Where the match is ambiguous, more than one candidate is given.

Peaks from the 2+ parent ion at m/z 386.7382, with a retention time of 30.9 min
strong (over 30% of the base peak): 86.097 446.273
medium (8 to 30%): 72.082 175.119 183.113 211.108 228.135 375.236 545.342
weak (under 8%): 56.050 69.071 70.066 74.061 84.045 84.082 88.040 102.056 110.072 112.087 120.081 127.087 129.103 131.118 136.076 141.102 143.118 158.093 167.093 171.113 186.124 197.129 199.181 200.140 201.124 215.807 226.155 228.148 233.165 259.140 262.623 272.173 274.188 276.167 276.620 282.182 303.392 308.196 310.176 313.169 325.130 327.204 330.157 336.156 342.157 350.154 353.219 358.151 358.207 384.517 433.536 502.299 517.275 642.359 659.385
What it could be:
* LNVAVTR (99%)
Monoisotopic mass: 771.4603 Da
Explained intensity: 71%
Bond coverage: 6 of 6
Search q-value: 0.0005
Measured neutral mass: 771.462 Da
Order taken from the database: none
Identified fragments: 72.082 -> imm. V; 74.061 -> imm. T; 86.097 -> imm. L/I; 112.087 -> imm. R-NH3; 143.118 -> internal VA-CO; 158.093 -> y1-NH3; 171.113 -> internal VA; 175.119 -> y1; 183.113 -> internal VT-H2O; 200.140 -> a2; 201.124 -> internal VT; 211.108 -> b2-NH3; 228.135 -> b2; 259.140 -> y2-NH3; 276.167 -> y2; 310.176 -> b3-NH3; 327.204 -> b3; 358.207 -> y3-NH3; 375.236 -> y3; 446.273 -> y4; 545.342 -> y5; 642.359 -> y6-NH3; 659.385 -> y6

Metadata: The sample is from Methanococcus maripaludis. Cell pellets lysed in urea/thiourea, reduced with DTT, alkylated with iodoacetamide, trypsin digested, ZipTip C18 desalted; nanoLC on Acclaim PepMap C18 with label-free DDA on a Q Exactive HF via NanoMate. Conditions of this sample: strain: JJ (DSM 2067); genome: CP026606; material: cells; medium: McSe medium. Proteins were proteolysed with trypsin. The spectra were recorded with HCD fragmentation.